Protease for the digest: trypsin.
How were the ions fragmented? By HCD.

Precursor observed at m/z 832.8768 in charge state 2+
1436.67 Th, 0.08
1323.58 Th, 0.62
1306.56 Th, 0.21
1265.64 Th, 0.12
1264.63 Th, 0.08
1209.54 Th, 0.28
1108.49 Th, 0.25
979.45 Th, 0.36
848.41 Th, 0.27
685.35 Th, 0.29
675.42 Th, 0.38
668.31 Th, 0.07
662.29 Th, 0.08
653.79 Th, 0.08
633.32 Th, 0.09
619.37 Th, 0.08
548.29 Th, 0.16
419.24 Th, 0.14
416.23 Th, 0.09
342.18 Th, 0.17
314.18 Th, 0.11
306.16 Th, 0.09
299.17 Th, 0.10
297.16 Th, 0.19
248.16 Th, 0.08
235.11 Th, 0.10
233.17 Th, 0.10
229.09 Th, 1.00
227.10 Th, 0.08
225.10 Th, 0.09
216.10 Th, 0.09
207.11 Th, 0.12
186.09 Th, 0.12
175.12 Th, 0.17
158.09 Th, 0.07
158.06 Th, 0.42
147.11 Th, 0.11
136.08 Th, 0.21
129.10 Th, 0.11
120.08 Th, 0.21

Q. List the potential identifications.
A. [Carbamyl]-NAINTEMYHEIMR (0.99)

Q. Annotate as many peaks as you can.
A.
136.08 Imm-Y
158.06 b1
158.09 y1-NH3
175.12 y1
216.10 internal NT
229.09 b2
299.17 internal AIN
306.16 y2
314.18 a3
342.18 b3
419.24 y3
548.29 y4
653.79 y10-NH3^2+
662.29 y10^2+
668.31 b6-H2O
685.35 y5
848.41 y6
979.45 y7
1108.49 y8
1209.54 y9
1306.56 y10-NH3
1323.58 y10
1436.67 y11

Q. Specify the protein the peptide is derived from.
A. Enoyl-CoA delta isomerase 2 (ECI2, O75521), residues 162 to 174.

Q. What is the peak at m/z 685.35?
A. The m/z 685.35 peak is y5, meaning the last 5 residues (HEIMR), charge 1+.

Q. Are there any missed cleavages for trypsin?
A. Zero.